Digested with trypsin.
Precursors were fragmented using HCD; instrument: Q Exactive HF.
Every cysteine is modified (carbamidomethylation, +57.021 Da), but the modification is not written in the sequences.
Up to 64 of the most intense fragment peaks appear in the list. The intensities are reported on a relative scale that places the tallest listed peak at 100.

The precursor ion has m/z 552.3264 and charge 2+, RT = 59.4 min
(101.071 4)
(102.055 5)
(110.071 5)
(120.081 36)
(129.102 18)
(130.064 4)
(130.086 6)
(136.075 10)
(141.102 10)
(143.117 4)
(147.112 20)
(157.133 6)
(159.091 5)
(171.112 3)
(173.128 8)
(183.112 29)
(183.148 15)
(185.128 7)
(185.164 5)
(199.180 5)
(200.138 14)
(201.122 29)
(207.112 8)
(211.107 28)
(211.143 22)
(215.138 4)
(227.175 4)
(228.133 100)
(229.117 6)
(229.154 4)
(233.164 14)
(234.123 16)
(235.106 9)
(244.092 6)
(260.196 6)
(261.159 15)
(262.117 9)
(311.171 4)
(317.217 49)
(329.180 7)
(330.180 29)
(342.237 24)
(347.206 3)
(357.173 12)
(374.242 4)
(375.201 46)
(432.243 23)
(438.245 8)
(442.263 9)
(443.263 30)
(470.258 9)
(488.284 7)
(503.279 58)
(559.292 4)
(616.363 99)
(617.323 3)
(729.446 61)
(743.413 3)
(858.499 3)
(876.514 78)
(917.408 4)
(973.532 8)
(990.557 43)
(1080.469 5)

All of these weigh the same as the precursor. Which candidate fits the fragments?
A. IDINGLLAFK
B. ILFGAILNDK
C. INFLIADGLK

(C)

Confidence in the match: 0.99
Fragment ions: Imm-F = 120.081; y(1)-H2O = 129.102; y(1)-NH3 = 130.086; int. GL-CO = 143.117; y(1) = 147.112; int. IA-CO = 157.133; int. GL = 171.112; int. IA = 185.128; int. LI-CO = 199.180; a(2) = 200.138; b(2)-NH3 = 211.107; int. LI = 227.175; b(2) = 228.133; int. FL-CO = 233.164; int. NF-CO = 234.123; int. ADG = 244.092; y(2) = 260.196; int. FL = 261.159; int. NF = 262.117; y(3) = 317.217; a(3) = 347.206; int. IADG = 357.173; int. FLI = 374.242; b(3) = 375.201; y(4) = 432.243; b(4) = 488.284; y(5) = 503.279; y(6) = 616.363; y(7) = 729.446; y(8)-H2O = 858.499; y(8) = 876.514; y(9)-NH3 = 973.532; y(9) = 990.557